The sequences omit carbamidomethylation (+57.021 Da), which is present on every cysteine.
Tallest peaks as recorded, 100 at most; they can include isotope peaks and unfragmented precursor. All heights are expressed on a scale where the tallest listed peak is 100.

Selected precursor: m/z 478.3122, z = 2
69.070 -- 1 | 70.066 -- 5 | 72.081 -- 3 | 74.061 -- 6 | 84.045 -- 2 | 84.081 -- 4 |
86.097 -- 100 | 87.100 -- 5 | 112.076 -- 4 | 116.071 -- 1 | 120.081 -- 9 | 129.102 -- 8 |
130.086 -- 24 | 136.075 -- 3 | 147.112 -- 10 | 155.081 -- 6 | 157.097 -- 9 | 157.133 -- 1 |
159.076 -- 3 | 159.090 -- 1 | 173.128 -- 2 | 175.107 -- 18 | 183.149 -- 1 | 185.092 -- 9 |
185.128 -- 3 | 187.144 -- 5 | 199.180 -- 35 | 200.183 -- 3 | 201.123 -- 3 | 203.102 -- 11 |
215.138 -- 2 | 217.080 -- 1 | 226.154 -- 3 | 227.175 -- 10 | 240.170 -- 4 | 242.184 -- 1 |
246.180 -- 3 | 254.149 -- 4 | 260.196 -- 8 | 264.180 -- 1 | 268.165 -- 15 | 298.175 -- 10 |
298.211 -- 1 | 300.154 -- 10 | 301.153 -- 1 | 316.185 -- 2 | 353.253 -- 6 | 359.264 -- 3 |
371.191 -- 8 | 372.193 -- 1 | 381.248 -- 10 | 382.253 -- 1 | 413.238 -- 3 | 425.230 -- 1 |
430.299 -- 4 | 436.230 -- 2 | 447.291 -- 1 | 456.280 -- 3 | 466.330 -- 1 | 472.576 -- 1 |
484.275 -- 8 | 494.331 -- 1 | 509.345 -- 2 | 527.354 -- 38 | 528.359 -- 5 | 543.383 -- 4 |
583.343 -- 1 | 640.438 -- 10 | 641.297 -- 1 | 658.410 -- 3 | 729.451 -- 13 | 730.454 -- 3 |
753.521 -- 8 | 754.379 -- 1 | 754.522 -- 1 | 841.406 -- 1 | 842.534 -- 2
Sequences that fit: {"LLADLALVK": "99%"}
Theoretical neutral mass: 954.6114 Da | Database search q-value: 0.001 | Protein match: Alpha-macroglobulin receptor-binding domain-containing protein (DPMN_178359, A0A9D4EEW2) | Protein positions: 71-79 | Protein's organism: Dreissena polymorpha | Precursor neutral mass: 954.610 Da
Peak labels: imm. V = 72.081 | imm. K-NH3 = 84.081 | imm. L/I = 86.097 | imm. L/I isotope = 87.100 | y1-H2O = 129.102 | y1-NH3 = 130.086 | y1 = 147.112 | int(LA-CO) = 157.133 | int(LA) = 185.128 | a2 = 199.180 | a2 isotope = 200.183 | b2 = 227.175 | y2 = 246.180 | b3 = 298.211 | int(LAD) = 300.154 | y3 = 359.264 | int(ADLA) = 371.191 | int(ADLA) isotope = 372.193 | b4 = 413.238 | y4 = 430.299 | y5 = 543.383 | y6 = 658.410 | y7 = 729.451 | y7 isotope = 730.454 | y8 = 842.534

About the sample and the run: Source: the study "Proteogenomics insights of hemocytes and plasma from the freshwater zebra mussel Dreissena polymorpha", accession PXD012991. The sample under study is from Dreissena polymorpha. The proteins had been digested by trypsin. Data acquired on Q Exactive.